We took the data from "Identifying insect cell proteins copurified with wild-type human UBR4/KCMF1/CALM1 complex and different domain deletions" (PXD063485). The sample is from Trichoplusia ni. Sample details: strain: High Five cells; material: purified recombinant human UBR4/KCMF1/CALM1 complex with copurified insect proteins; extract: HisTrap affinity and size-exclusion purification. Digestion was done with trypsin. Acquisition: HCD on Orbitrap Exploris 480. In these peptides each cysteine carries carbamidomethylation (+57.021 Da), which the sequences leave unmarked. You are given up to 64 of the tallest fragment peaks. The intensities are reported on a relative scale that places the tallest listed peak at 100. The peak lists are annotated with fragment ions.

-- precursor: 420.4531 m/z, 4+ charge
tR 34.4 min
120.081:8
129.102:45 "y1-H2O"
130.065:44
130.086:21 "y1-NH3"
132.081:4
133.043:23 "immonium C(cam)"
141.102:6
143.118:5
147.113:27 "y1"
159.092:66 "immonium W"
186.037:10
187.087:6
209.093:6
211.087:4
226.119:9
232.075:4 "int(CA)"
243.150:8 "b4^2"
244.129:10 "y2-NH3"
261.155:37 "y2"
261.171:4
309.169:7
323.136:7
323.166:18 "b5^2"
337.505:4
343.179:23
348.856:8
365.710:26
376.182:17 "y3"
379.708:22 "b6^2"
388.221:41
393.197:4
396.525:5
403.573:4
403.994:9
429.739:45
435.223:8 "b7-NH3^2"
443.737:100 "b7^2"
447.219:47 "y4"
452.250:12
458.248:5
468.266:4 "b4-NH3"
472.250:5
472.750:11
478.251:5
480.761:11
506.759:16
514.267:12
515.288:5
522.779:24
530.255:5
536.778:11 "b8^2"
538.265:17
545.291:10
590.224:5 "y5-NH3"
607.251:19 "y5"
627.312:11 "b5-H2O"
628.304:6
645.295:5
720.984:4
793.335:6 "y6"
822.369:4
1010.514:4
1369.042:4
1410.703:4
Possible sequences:
1. RTARCLQWCADNK	0.99
Modifications: only the fixed ones
Calculated mass: 1677.7828 Da
Precursor error: +0.3 ppm
Intensity explained: 53%
Protein match: E3 ubiquitin-protein transferase MAEA (LOC113507212, A0A7E5WZK1)
Species: Trichoplusia ni
Measured neutral mass: 1677.783 Da
Order not shown by the fragments: R1-R4